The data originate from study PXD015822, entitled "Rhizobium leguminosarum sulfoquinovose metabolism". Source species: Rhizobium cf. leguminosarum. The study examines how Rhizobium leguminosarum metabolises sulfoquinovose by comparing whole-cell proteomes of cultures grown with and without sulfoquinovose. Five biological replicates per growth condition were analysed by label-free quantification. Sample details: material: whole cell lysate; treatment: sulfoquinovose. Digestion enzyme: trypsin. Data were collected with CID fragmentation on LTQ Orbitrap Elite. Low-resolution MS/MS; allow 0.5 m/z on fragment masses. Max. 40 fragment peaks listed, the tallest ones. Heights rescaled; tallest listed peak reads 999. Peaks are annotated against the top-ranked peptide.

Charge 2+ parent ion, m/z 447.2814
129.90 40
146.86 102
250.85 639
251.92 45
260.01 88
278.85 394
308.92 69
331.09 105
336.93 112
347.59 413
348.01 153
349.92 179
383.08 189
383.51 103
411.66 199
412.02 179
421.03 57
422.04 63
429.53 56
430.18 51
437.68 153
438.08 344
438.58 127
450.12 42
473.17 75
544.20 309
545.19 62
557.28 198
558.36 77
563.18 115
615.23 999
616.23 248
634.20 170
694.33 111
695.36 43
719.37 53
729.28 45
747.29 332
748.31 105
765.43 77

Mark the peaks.
y1 146.86, y2 260.01, y3 331.09, y5 557.28, y6 694.33, y6++ 347.59, y7 765.43, y7++ 383.08, y8++ 411.66, b4 336.93, b5 450.12, b6 563.18, b7 634.20, b8 747.29, y1-NH3 129.90, b8-H2O 729.28, a5 422.04, a8 719.37, parent-H2O++ 438.08, y5 13C 558.36, y6 13C 695.36

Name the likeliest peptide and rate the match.
AGAHIIALK
Posterior probability: 99%

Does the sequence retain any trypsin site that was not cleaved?
Missed cleavages: none.

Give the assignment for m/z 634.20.
The signal at m/z 634.20 corresponds to b7, namely the first 7 residues (AGAHIIA), charge 1+.